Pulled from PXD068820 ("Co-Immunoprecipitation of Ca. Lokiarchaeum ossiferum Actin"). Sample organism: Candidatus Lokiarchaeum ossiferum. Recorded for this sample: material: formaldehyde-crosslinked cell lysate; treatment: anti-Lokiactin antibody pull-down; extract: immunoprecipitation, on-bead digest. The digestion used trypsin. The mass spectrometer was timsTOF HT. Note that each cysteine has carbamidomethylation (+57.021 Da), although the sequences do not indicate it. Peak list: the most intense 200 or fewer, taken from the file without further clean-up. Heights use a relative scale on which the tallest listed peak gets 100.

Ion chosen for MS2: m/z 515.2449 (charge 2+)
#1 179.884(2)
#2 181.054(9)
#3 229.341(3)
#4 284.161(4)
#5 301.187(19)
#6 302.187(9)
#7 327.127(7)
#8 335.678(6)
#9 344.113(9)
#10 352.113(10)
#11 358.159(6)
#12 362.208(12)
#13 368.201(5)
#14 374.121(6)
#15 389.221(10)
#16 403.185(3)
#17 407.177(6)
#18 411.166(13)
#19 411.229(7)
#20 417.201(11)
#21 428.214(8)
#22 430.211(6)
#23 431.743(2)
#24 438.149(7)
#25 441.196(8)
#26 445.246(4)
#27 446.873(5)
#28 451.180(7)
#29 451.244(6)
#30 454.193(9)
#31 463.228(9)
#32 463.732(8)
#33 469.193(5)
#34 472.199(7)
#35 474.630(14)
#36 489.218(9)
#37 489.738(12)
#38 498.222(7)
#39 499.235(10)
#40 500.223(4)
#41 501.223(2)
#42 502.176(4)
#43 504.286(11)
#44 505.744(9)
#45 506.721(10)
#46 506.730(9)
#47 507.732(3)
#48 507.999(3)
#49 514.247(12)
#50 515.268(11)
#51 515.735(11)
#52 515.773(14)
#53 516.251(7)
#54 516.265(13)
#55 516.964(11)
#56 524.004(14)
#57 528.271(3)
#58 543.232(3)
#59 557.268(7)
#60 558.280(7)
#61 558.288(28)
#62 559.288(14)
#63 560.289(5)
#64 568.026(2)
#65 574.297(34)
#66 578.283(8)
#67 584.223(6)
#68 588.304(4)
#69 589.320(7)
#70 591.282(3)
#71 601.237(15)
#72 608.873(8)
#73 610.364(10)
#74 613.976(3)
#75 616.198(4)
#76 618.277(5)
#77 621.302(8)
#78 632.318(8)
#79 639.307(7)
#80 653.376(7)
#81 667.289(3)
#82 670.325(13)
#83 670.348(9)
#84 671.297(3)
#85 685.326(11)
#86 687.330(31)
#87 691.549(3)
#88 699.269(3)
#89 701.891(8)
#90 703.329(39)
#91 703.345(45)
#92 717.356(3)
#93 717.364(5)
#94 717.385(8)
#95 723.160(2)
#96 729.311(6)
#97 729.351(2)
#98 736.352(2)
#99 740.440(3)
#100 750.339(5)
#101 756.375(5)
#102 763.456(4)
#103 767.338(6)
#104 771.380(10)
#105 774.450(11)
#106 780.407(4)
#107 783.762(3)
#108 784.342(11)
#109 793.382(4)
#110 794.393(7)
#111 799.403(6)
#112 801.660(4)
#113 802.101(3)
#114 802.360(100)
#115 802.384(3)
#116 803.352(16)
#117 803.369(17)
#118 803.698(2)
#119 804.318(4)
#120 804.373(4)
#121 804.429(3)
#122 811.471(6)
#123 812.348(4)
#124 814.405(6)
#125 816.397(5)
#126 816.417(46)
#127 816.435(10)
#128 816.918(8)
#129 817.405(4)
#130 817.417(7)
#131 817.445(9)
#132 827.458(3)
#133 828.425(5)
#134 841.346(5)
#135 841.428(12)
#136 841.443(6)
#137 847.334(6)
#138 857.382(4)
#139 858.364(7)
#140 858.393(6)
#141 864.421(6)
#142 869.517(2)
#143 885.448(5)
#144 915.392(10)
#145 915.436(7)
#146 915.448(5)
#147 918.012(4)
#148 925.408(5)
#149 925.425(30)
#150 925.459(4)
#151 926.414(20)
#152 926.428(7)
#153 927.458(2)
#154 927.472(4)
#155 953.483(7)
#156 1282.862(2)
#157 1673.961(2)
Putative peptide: NLDEEQPGK
Confidence in the match: 99%
Elemental formula: C42H68N12O18
Calculated mass: 1028.4775 Da
Mass error: -2.1 ppm
Bond coverage: 6 of 8
Protein: ATP-dependent RNA helicase SrmB (NEF87_000481, A0ABY6HL95)
Residues: 524-532
Observed mass: 1028.475 Da
Residues the ladder does not order: P7-K9
Peak assignments:
y3	301.19
y5	558.29
y6	687.33
y7	802.36
y8	915.44
b4	472.20
b5	601.24
b6	729.31
y3-NH3	284.16
y7-H2O	784.34
b4-H2O	454.19
b5-NH3	584.22
prec-NH3++	506.73
int(LDE)	358.16
int(DEE)	374.12
int(DEEQ)	502.18
y3 iso1	302.19
y5 iso1	559.29
y5 iso2	560.29
y7 iso1	803.37
y7 iso2	804.37